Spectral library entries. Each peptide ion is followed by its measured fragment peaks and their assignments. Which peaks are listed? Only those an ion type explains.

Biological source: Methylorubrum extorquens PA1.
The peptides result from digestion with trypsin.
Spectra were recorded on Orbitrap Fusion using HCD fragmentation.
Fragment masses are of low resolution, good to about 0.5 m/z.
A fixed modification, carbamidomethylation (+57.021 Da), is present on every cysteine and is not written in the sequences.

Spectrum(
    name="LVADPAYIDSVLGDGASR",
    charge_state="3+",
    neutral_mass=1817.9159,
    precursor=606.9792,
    ms2=[(562.3, 100.00, "y6"), (675.4, 86.08, "y7"), (563.3, 40.62, "y6 iso1"), (390.3, 37.40, "y4"), (567.5, 20.07, "b6"), (1089.8, 14.83, "y11"), (136.1, 13.53, "imm Y"), (514.5, 13.28, "b10-H2O²⁺"), (213.2, 12.08, "b2"), (505.2, 10.27, "y5"), (1045.7, 9.23, "b10")]
)
Confidence in the match: 0.99

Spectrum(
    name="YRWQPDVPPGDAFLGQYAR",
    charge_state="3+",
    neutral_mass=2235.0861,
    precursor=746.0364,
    ms2=[(646.8, 100.00, "y12²⁺"), (846.8, 12.99, "b6"), (707.6, 10.80, "y6"), (594.5, 10.73, "y5"), (945.6, 10.39, "b7"), (692.1, 9.70, "b12²⁺ or y18³⁺"), (634.4, 8.00, "b4"), (847.7, 7.37, "b6 iso1"), (409.2, 5.14, "y3"), (854.6, 4.56, "y7"), (616.5, 3.19, "b4-H2O")]
)
Confidence in the match: 0.99